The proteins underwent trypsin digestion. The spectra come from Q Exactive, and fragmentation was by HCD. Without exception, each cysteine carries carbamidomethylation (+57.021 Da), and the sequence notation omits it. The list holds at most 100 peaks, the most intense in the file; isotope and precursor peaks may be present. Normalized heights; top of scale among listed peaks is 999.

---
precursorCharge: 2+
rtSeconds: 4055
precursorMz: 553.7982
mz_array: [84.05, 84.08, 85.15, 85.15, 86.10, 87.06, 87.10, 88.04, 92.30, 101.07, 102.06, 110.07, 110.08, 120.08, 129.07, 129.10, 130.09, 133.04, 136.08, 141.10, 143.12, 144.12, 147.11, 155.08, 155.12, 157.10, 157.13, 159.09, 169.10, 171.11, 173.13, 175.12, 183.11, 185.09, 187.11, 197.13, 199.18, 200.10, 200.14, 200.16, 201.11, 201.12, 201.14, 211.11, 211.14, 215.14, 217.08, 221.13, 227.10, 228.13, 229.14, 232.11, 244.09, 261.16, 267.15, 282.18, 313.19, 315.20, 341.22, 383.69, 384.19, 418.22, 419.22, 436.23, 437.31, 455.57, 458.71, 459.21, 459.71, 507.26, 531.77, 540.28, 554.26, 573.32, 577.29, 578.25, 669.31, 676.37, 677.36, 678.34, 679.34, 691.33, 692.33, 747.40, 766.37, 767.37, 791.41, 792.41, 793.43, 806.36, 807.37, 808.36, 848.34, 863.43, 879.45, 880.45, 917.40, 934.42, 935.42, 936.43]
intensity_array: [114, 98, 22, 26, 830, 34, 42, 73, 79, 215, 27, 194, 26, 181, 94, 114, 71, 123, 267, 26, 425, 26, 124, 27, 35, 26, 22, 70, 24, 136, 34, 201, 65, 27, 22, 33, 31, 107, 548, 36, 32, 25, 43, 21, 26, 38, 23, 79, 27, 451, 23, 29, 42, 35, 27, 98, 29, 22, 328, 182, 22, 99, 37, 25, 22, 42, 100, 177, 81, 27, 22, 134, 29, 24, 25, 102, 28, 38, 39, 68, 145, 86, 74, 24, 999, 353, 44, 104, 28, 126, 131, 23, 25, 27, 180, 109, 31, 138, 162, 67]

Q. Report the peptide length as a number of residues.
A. Its length is 9 residues.

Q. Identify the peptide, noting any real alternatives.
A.
* NLLPETTYR - 0.95

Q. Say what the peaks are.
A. Imm-E-H2O (84.05) | Imm-L/I (86.10) | a1 (87.06) | Imm-L/I isotope (87.10) | Imm-E (102.06) | Imm-Y (136.08) | y1 (175.12) | a2 (200.14) | b2-NH3 (211.11) | internal LP (211.14) | internal PE (227.10) | b2 (228.13) | b2 isotope (229.14) | b3 (341.22) | y6^2 (383.69) | y6^2 isotope (384.19) | y4 (540.28) | y5 (669.31) | y6 (766.37) | y6 isotope (767.37) | y7 (879.45) | y7 isotope (880.45)
Likely interfering peptide: AVQDLCGWR (2+), giving b2 (171.11) | y3 (418.22) | y4 (578.25) | y5 (691.33) | y6 (806.36) | y7 (934.42)